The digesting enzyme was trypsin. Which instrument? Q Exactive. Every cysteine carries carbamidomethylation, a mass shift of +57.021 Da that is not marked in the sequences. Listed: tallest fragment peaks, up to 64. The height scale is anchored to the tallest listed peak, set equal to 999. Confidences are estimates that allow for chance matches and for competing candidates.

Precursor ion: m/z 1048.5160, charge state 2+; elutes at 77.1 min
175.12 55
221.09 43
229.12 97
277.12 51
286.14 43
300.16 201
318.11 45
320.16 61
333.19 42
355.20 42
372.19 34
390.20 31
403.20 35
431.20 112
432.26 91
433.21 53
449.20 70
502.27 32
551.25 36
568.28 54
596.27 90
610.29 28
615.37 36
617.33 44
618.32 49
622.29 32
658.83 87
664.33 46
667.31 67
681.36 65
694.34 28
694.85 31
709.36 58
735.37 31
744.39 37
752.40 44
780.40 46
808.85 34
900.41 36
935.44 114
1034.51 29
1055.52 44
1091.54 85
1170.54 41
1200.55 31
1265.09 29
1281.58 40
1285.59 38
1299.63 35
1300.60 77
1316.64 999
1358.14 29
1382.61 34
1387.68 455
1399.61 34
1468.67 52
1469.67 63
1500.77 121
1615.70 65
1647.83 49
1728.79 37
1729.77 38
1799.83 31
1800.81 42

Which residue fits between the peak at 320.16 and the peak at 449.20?
A difference of 129.04 is observed; it matches glutamate (E), residue mass 129.04.

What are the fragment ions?
175.12 [y(1) +R] | 333.19 [y(3) +SA] | 432.26 [y(4) +V] | 618.32 [y(6) +AD] | 935.44 [y(9) +STE] | 1034.51 [y(10) +V] | 1091.54 [y(11) +G] | 1316.64 [y(13) +PQ] | 658.83 [y(13)^2] | 1387.68 [y(14) +A] | 694.34 [y(14)^2] | 1500.77 [y(15) +I] | 1647.83 [y(16) +F] | 221.09 [b(2) +YG] | 320.16 [b(3) +V] | 449.20 [b(4) +E] | 596.27 [b(5) +F] | 709.36 [b(6) +I] | 780.40 [b(7) +A] | 1299.63 [y(13)-NH3] | 431.20 [b(4)-H2O] | 681.36 [a(6)] | 752.40 [a(7)] | 229.12 [VE internal] | 277.12 [EF internal] | 286.14 [GVE internal] | 372.19 [EFI-H2O internal] | 390.20 [EFI internal] | 433.21 [GVEF internal] | 694.85 [y(14)^2 isotope]

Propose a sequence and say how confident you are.
YGVEFIAPQGVSTEADVSAR (prob. 99%)

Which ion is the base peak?
For m/z 1316.64, the assignment is y(13): the last 13 residues (PQGVSTEADVSAR), charge 1+.

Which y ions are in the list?
y1, y3, y4, y6, y9, y10, y11, y13, y14, y15 and y16.

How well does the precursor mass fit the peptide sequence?
Calc. m/z 1048.5184, error -2.3 ppm.